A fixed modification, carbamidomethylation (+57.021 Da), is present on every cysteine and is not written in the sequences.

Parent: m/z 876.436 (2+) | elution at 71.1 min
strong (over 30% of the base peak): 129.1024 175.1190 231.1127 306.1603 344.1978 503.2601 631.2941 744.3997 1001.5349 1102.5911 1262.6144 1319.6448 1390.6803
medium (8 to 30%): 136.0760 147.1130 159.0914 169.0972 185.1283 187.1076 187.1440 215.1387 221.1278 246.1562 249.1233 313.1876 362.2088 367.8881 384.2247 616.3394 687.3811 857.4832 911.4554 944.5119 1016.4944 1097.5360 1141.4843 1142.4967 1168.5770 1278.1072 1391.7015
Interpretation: FTLAGCTGSLGALGAEAR
Confidence in the match: 0.90
Alternative assignments: none in contention
Mods: only the fixed ones; Theoretical neutral mass: 1750.8672 Da; Share of listed intensity explained: 69%; Backbone bonds with an ion: 14 of 17; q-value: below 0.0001; Protein match: Peroxiredoxin (MXAN_5022, Q1D2E6); Organism: Myxococcus xanthus; Observed mass: 1750.857 Da; Order not shown by the fragments: F1-T2, G14-E16
What each peak is: y1 at 175.1190 | internal-LA at 185.1283 | internal-TL-CO at 187.1440 | internal-TL at 215.1387 | a2 at 221.1278 | b2-H2O at 231.1127 | y2 at 246.1562 | b2 at 249.1233 | internal-ALGA at 313.1876 | b3-H2O at 344.1978 | b3 at 362.2088 | y5 at 503.2601 | y6 at 616.3394 | y7 at 687.3811 | y8 at 744.3997 | y9 at 857.4832 | y10 at 944.5119 | y11 at 1001.5349 | y12 at 1102.5911 | y13 at 1262.6144 | y14 at 1319.6448 | y15 at 1390.6803

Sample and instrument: Sample organism: Myxococcus xanthus DK 1622. The sample: strain: DK1622 derivative. The digest was prepared with trypsin. Mass spectrometer used: Q Exactive.